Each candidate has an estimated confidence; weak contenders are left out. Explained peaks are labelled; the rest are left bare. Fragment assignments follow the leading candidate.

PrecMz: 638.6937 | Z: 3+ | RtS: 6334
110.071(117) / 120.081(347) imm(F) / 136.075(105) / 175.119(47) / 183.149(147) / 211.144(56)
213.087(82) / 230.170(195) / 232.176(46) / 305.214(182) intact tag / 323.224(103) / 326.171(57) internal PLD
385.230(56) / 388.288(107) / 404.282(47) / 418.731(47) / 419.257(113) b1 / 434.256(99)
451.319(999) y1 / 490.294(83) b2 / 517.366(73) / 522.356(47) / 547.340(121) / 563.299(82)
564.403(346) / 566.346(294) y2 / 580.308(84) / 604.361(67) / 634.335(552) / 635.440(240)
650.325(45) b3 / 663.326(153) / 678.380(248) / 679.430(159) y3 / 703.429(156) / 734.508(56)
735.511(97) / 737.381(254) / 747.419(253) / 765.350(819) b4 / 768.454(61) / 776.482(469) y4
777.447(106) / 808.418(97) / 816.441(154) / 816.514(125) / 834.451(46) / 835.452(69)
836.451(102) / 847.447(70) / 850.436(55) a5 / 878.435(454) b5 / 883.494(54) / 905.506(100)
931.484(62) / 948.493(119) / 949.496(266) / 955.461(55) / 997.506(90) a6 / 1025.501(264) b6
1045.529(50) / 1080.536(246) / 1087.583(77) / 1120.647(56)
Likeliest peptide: (+304.21)-NAC(+57.02)DLFIPLDK(+304.21) (prob. 99%)
Calculated monoisotopic mass: 1913.0578 Da; Precursor error: +0.8 ppm; Share of listed intensity explained: 42%; Cleavages seen: 10 of 10; Taxon: Mus musculus
Probable co-eluting peptide: (+304.21)-EEAISNMVVALK(+304.21), 3+, precursor 638.04. Ions: b2 at 563.299; y2 at 564.403; b3 at 634.335; y3 at 635.440; y4 at 734.508; b4 at 747.419; b5 at 834.451; b6 at 948.493

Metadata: Organism(s): Mus musculus. Conditions of this sample: material: chondrocytes; extract: total protein (unenriched); fraction: 09. The digesting enzyme was trypsin. Source instrument: Orbitrap Fusion Lumos.